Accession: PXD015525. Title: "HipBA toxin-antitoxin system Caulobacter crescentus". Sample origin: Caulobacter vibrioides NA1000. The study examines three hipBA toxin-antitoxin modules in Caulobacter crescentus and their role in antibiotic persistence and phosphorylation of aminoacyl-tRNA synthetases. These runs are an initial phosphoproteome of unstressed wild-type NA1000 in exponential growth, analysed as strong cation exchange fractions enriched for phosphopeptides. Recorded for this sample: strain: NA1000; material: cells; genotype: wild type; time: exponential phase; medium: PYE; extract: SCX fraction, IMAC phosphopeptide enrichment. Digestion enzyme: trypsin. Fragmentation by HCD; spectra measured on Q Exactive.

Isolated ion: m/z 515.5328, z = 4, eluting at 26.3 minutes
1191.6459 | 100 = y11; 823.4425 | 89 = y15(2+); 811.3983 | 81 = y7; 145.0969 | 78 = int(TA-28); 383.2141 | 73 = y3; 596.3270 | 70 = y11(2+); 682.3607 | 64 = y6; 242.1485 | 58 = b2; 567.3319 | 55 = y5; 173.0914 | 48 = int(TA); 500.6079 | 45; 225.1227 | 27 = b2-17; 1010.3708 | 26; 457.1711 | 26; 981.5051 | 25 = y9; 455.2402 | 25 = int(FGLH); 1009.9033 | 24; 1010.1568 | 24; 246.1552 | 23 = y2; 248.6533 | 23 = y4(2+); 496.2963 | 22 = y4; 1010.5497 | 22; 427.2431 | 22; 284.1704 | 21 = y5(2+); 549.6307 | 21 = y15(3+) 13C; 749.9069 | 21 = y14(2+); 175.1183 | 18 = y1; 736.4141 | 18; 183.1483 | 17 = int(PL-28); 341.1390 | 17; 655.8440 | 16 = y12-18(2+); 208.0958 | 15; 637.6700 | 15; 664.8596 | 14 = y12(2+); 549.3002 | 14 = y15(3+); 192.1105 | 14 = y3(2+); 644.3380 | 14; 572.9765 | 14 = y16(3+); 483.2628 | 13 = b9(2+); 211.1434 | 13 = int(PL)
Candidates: {"LQTAFGLHPLAVEDALHAR": 0.99}
PTMs: none
Intensity explained: 80%
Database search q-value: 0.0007
From protein: Magnesium and cobalt transport protein CorA (CCNA_03285, A0A0H3CBZ0)
Species: Caulobacter vibrioides
Order not fixed by the main ion series: L1-Q2, G6-L7, A11-V12